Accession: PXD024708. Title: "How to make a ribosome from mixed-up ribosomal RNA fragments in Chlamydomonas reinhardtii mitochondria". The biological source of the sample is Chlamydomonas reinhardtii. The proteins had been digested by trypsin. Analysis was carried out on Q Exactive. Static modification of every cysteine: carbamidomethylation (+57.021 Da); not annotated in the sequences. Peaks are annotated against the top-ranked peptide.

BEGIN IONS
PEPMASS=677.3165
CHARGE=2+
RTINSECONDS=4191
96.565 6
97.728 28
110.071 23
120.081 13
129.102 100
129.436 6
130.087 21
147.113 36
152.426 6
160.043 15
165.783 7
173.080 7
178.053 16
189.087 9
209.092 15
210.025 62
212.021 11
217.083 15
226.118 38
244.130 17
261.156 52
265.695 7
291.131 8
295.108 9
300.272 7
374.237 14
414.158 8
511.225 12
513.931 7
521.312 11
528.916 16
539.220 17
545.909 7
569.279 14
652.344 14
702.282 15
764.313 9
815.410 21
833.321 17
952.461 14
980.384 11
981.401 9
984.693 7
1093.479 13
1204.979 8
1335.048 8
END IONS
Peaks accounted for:
- y1 +K, 147.113
- y2 +N, 261.156
- y3 +L, 374.237
- y4 +F, 521.312
- y5 +M, 652.344
- y6 +Y, 815.410
- y7 +H, 952.461
- y9(2+) +GQ, 569.279
- b2 +TD, 217.083
- b5 +GQH, 539.220
- b6 +Y, 702.282
- b7 +M, 833.321
- b8 +F, 980.384
- b9 +L, 1093.479
- y1-18, 129.102
- y1-17, 130.087
- y2-17, 244.130
- a2, 189.087
- a5, 511.225
- internal YM, 295.108
- immonium H, 110.071
- immonium F, 120.081
Leading candidate: TDGQHYMFLNK, probability 99%
Modified residues: none
Precursor error: +0.1 ppm
Explained intensity: 59%
Cleavages seen: 8 of 10
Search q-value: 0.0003
Neutral mass: 1352.618 Da